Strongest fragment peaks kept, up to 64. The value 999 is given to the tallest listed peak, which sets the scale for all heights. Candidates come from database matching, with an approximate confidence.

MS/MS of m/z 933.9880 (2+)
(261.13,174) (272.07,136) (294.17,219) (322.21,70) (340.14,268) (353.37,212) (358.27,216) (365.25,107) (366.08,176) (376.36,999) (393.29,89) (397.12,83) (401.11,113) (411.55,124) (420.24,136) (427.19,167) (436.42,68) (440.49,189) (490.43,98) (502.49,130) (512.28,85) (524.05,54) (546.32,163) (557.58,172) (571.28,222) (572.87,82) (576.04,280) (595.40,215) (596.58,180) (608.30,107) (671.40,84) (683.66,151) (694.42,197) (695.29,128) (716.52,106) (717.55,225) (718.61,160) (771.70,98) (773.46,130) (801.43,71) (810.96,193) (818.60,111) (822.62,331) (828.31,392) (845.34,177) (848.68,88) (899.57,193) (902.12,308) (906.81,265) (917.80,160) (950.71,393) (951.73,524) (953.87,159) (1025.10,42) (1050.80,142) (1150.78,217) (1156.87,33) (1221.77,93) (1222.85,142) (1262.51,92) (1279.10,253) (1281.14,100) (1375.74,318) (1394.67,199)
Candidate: FLDVGGGATVQQVTEAFK (high)
Molecular formula: C84H131N21O27; Theoretical neutral mass: 1865.9523 Da; Observed mass: 1865.961 Da; Residues the ladder does not order: F1-L2, V4-G7, T14-E15, F17-K18
Ion assignments: 261.13 = b2 | 294.17 = y2 | 358.27 = b3-H2O | 365.25 = y3 | 376.36 = b3 | 576.04 = y10++ | 595.40 = y5 | 694.42 = y6 | 717.55 = b8 | 801.43 = b9-NH3 | 818.60 = b9 | 822.62 = y7 | 899.57 = b10-H2O | 917.80 = b10 | 950.71 = y8 | 1150.78 = y10 | 1156.87 = b12-NH3 | 1221.77 = y11

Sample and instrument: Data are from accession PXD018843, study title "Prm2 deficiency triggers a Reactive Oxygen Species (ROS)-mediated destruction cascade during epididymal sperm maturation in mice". The sample was sourced from Mus musculus. The study asks how loss of protamine 2 causes secondary sperm defects in mice. Epididymal sperm proteomes of Prm2-deficient, heterozygous and wild-type males were compared by label-free quantitative proteomics. Sperm lysed in RIPA with DTT; SDS-PAGE, lanes cut into 12 fractions, in-gel tryptic digestion; nanoAcquity LC on HSS-T3 C18 column coupled to LTQ Orbitrap Elite; label-free quantification. The protease used was trypsin. Instrument used: LTQ Orbitrap Elite. Fragmentation used: CID. The fragment scans are low resolution (about ±0.5 m/z).